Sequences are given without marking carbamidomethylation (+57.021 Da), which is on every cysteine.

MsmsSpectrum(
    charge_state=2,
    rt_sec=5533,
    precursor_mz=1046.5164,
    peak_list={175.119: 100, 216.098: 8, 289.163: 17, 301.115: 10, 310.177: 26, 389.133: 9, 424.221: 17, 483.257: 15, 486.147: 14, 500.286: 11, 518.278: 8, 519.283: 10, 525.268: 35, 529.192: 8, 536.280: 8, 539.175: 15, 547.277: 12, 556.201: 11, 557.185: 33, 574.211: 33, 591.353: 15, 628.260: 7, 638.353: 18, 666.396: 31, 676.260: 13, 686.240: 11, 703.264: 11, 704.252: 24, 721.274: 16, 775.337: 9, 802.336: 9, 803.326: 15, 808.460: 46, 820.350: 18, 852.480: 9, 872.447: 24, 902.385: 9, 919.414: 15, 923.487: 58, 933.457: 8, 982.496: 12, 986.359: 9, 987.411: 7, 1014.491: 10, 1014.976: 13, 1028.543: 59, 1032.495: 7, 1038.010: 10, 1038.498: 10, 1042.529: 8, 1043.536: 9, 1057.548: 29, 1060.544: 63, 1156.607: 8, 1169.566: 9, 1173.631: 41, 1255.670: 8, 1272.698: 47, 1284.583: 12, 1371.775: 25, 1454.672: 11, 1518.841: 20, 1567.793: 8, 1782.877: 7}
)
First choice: SGEDNAFVVIHN[Deamidated]GIITNYK - fairly high
Molecular formula: C93H142N24O31 | Matched intensity: 60% | Cleavages seen: 12 of 18 | Source protein: glutamine--fructose-6-phosphate transaminase (isomerizing) (101743496, A0A8R2ALC1) | Stretches of unproven order: S1-D4, N5-A6, G13-I14, Y18-K19
Annotated peaks:
| m/z | ion |
|---|---|
| 310.177 | y2 |
| 424.221 | y3 |
| 525.268 | y4 |
| 638.353 | y5 |
| 808.460 | y7 |
| 923.487 | y8 |
| 1060.544 | y9 |
| 1173.631 | y10 |
| 1272.698 | y11 |
| 1371.775 | y12 |
| 1518.841 | y13 |
| 389.133 | b4 |
| 574.211 | b6 |
| 721.274 | b7 |
| 820.350 | b8 |
| 919.414 | b9 |
| 1032.495 | b10 |
| 1169.566 | b11 |
| 1284.583 | b12 |
| 1567.793 | b15 |
| 1782.877 | b17 |
| 1042.529 | y9-H2O |
| 1156.607 | y10-NH3 |
| 1255.670 | y11-NH3 |
| 486.147 | b5-NH3 |
| 556.201 | b6-H2O |
| 557.185 | b6-NH3 |
| 703.264 | b7-H2O |
| 704.252 | b7-NH3 |
| 802.336 | b8-H2O |
| 803.326 | b8-NH3 |
| 902.385 | b9-NH3 |
| 1014.491 | b10-H2O |
| 1038.010 | precursor-NH3^2+ |
| 216.098 | int TN |
| 301.115 | int DNA |
| 1043.536 | y9-H2O isotope |

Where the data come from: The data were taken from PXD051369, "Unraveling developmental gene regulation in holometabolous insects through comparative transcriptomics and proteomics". Biological source: Bombyx mori. Conditions of this sample: material: whole animal; time: pupa, day 3 post-pupation; stage: pupa. For digestion, trypsin was used. Acquisition: HCD on Orbitrap Exploris 480.